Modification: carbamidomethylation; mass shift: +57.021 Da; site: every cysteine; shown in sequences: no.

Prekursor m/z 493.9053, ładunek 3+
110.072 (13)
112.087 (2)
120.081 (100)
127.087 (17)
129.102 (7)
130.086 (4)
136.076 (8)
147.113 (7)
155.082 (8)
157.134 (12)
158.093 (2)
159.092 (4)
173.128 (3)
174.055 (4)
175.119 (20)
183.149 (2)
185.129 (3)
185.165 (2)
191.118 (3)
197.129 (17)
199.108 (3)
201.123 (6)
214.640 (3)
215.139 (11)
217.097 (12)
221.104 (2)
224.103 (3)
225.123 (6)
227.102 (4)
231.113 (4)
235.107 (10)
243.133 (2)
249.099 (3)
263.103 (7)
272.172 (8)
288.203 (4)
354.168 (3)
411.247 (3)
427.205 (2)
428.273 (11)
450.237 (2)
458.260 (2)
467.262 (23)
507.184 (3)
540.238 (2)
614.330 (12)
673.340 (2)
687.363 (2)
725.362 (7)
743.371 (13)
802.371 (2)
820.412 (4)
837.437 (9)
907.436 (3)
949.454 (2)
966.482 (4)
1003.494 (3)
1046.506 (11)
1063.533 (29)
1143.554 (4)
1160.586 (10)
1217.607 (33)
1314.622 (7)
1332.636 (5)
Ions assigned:
Imm-R-NH3 112.087
Imm-F 120.081
internal-GP-CO 127.087
internal-GP 155.082
y1-NH3+ 158.093
y1+ 175.119
internal-PE-CO 199.108
y3++ 214.640
internal-PE 227.102
a2+ 235.107
b2+ 263.103
y2+ 272.172
y3-NH3+ 411.247
y3+ 428.273
y5-NH3+ 673.340
y6-NH3+ 820.412
y6+ 837.437
y7-NH3+ 949.454
y7+ 966.482
y8-NH3+ 1046.506
y8+ 1063.533
y9-NH3+ 1143.554
y9+ 1160.586
y10+ 1217.607
y11-H2O+ 1314.622
y11+ 1332.636
Sequence: FDGPPEFFDRPR - firm, 99%
Elemental formula: C69H94N18O19; Monoisotopic mass: 1478.6943 Da; Explained intensity: 59%; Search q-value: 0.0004; Order not shown by the fragments: F7-D9

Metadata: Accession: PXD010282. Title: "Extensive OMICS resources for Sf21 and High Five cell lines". The study covers Spodoptera frugiperda and Trichoplusia ni. Sample details: strain: Sf21; material: cells; extract: tryptic peptides, high pH reversed-phase prefractionated; method: MaxQuant Andromeda peak list, HCD FTMS. The protein sample was treated with trypsin for digestion. Where isotope peaks gave a fragment's charge, it was converted to its singly charged m/z.